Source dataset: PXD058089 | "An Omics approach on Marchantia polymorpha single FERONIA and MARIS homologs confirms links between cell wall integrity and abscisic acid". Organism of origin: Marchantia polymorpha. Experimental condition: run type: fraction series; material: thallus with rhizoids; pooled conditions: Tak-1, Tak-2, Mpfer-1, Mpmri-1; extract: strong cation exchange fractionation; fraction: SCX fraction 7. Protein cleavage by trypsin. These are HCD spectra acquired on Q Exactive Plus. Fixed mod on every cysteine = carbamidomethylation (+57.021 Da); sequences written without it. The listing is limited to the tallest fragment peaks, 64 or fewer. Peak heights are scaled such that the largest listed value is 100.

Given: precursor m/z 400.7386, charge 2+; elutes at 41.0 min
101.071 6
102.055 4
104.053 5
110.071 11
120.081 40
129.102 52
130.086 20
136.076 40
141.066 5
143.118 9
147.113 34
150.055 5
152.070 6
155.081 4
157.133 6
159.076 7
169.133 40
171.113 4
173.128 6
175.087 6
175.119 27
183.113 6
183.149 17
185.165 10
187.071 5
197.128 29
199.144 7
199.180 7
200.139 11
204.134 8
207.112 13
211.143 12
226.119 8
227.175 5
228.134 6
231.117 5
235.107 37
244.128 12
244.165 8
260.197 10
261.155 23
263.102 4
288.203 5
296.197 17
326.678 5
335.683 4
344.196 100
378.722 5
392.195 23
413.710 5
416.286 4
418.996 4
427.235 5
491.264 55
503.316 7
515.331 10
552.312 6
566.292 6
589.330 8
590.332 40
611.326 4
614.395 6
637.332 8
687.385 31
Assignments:
y6++ 344.196
y4 491.264
y1-H2O 129.102
y5 590.332
int PV-CO 169.133
y1 147.113
y6 687.385
int PV 197.128
y2 261.155
y3 392.195
y1-NH3 130.086
a2 183.149
int PVV 296.197
y2-NH3 244.128
b2 211.143
b6-NH3 637.332
int VV 199.144
imm(M) 104.053
int PVVM 427.235
int VM 231.117
y6-NH3++ 335.683
Suggested sequence: LPVVMNK
Estimated confidence: confident, 99%
Modifications: none; Chemical formula: C36H65N9O9S; Precursor error: +0.1 ppm; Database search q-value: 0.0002; Order taken from the database: none